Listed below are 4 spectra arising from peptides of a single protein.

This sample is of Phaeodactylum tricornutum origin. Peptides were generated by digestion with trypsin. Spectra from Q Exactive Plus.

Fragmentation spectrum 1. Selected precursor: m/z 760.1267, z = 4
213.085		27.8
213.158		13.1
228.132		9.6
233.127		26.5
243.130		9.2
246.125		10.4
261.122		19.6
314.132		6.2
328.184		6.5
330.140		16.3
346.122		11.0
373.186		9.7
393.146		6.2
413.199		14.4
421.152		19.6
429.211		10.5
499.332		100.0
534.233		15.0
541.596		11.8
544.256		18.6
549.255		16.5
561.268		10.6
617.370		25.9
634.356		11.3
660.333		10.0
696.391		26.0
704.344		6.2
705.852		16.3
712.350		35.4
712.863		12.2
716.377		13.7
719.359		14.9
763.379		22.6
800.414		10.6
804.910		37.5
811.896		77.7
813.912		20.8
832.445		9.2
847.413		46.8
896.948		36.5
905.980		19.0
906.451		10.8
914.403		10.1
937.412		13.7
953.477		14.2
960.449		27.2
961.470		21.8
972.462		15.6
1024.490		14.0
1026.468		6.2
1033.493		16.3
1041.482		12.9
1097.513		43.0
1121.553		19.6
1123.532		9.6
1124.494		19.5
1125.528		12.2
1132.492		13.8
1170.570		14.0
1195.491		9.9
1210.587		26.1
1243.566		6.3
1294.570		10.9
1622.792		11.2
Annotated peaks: y4 (499.332); y7 (800.414); y8 (960.449); y9 (1097.513); y9^2+ (549.255); y10 (1210.587); y12^2+ (705.852); y13^2+ (763.379); y14 (1622.792); y14^2+ (811.896); y14^3+ (541.596); y15^2+ (847.413); y16^2+ (896.948); y17^2+ (953.477); y18^2+ (1033.493); b3 (328.184); b5 (544.256); b7 (712.350); b9 (972.462); b10 (1132.492); y18-H2O^2+ (1024.490); int(DP) (213.085); int(IV) (213.158); int(PY-CO) (233.127); int(PY) (261.122); int(TDP) (314.132); int(ETD) (346.122); int(C[+57.0215]IV) (373.186); int(PDTV) (413.199); int(PYC[+57.0215]) (421.152); int(PAPY) (429.211); int(PYC[+57.0215]I) (534.233)
Candidate: VVETDPAPYC[+57.0215]IVAPDTVIHC[+57.0215]EGDPVKR, 99%

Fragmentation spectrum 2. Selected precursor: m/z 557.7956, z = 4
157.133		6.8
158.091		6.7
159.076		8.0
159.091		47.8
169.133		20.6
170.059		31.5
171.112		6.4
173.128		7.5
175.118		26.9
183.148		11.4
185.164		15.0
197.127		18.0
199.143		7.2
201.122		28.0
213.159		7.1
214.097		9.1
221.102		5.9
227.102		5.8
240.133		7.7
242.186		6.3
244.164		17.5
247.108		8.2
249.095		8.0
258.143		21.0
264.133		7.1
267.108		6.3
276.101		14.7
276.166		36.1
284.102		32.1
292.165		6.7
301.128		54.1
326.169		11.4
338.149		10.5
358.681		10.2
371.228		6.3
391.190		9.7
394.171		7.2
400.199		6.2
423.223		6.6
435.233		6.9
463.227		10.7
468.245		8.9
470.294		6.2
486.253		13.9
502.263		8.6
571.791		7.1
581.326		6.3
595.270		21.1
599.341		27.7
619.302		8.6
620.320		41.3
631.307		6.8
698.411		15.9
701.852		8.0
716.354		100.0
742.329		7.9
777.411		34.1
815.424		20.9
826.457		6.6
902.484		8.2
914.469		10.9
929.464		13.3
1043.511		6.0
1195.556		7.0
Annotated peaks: y3 (423.223); y4^2+ (276.166); y6 (777.411); y7 (914.469); y8 (1043.511); y9^2+ (571.791); y10^2+ (620.320); y11^2+ (701.852); y11^3+ (468.245); y13^2+ (815.424); b4 (486.253); b5 (599.341); b6 (698.411); b7 (826.457); y2-H2O (258.143); b5-H2O (581.326); a2 (201.122); int(PVE) (326.169); int(LKE) (371.228); int(PVEH) (463.227); int(KELV) (470.294); int(PEKF) (502.263); int(PEKFE) (631.307)
Candidate: DLKELVQYPVEHPEKFEK, 99%

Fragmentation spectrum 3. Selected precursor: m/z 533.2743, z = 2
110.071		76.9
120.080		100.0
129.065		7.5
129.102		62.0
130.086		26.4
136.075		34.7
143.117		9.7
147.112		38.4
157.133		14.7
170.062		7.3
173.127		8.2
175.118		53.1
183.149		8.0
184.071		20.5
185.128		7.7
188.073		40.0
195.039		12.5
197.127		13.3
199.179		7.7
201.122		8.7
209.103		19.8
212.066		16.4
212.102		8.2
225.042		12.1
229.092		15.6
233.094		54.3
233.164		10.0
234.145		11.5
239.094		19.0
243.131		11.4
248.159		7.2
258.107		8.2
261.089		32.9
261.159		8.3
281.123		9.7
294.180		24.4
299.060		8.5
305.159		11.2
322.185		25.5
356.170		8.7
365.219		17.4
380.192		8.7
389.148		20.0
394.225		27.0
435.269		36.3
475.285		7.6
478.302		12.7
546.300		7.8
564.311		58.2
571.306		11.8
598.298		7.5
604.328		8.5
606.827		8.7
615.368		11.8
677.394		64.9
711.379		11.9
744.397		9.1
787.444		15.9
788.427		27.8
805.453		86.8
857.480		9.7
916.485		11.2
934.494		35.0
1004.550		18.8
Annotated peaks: y1 (175.118); y2 (322.185); y3 (435.269); y4 (564.311); y5 (677.394); y6 (805.453); y7 (934.494); b2 (261.089); b3 (389.148); y2-NH3 (305.159); y4-H2O (546.300); y6-H2O (787.444); y6-NH3 (788.427); y6-H2O^2+ (394.225); y7-H2O (916.485); a2 (233.094); int(LF-CO) (233.164); int(LE) (243.131); int(EQ) (258.107); int(LF) (261.159); F immonium (120.080)
Candidate: MEQLELFR, 99%
Another precursor seems to contribute: NNGVAHFLEHLAFK [z=3] - y1 (147.112); b2 (229.092); y2 (294.180); y3 (365.219); y4 (478.302); y6 (744.397); y7 (857.480); y8 (1004.550)

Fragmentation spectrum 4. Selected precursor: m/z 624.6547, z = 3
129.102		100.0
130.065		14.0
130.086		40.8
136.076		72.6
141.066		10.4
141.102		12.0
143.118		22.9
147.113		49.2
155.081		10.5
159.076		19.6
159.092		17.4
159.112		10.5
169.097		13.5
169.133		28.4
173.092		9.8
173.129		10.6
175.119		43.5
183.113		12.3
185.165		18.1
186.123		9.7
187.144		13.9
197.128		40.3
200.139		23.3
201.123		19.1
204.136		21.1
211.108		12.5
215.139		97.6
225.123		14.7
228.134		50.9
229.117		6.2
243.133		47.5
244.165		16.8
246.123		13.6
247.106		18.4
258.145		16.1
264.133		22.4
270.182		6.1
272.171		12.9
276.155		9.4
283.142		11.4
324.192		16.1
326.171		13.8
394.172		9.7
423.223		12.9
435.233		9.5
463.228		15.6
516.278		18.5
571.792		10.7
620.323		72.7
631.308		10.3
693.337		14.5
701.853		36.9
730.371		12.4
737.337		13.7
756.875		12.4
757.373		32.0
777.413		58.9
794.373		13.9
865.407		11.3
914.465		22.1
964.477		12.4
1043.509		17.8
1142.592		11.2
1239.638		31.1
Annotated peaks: y1 (147.113); y2 (276.155); y3 (423.223); y6 (777.413); y7 (914.465); y8 (1043.509); y9 (1142.592); y9^2+ (571.792); y10 (1239.638); y10^2+ (620.323); y11^2+ (701.853); b2 (243.133); b6 (730.371); y1-H2O (129.102); y1-NH3 (130.086); y2-H2O (258.145); y11-NH3^2+ (693.337); y12-H2O^2+ (756.875); y12-NH3^2+ (757.373); b2-H2O (225.123); b3-H2O (324.192); a2 (215.139); int(PV-CO) (169.133); int(PV) (197.128); int(VQ-CO) (200.139); int(VE-CO) (201.123); int(VE-H2O) (211.108); int(VQ) (228.134); int(VE) (229.117); int(PVE) (326.171); int(PVEH) (463.228); int(PEKFE) (631.308); Y immonium (136.076)
Candidate: ELVQYPVEHPEKFEK, 99%

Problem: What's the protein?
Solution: Cell division cycle protein 48 (hCdc48, B5Y3R0).

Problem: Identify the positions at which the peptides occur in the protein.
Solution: MEQLELFR (44-51), VVETDPAPYCIVAPDTVIHCEGDPVKR (163-189), DLKELVQYPVEHPEKFEK (485-502), ELVQYPVEHPEKFEK (488-502).

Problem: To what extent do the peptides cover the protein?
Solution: Coverage by residue: 53 of 806 (7%).